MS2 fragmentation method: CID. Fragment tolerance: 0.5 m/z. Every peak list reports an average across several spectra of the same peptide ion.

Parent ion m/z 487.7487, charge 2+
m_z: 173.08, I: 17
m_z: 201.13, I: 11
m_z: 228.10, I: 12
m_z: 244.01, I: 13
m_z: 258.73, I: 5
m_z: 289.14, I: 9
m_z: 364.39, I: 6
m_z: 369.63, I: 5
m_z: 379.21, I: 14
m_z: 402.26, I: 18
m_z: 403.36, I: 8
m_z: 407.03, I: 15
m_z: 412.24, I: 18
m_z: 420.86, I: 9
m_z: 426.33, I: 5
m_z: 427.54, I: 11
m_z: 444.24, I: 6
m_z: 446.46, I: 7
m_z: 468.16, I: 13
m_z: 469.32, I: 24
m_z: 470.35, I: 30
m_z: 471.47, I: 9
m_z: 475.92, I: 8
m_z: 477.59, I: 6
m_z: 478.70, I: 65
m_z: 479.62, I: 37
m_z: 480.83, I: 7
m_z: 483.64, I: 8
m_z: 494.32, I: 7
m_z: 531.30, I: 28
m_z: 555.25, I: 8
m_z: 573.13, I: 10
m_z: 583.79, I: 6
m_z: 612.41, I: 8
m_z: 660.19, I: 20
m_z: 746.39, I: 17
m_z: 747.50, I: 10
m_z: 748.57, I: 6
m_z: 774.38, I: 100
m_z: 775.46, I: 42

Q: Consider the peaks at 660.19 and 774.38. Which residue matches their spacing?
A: Between the peaks lies a gap of 114.19, matching asparagine (N), for which the residue mass is 114.04.

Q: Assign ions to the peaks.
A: 774.38 y6 | 478.70 parent-H2O++ | 775.46 y6 isotope | 531.30 y4 | 660.19 y5 | 402.26 y3 | 173.08 a2 | 201.13 b2 | 573.13 b5 | 289.14 y2 | 555.25 b5-H2O | 444.24 b4 | 426.33 b4-H2O

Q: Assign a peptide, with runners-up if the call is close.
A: SLNEEINR
Match confidence: 99%
Other possibilities: none in contention

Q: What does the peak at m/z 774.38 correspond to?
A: The ion y6 accounts for m/z 774.38: the last 6 residues (NEEINR), charge 1+.

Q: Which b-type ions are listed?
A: b2, b4 and b5.

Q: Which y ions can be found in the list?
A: y2, y3, y4, y5 and y6.

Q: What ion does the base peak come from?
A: The m/z 774.38 peak is y6, meaning the last 6 residues (NEEINR), charge 1+.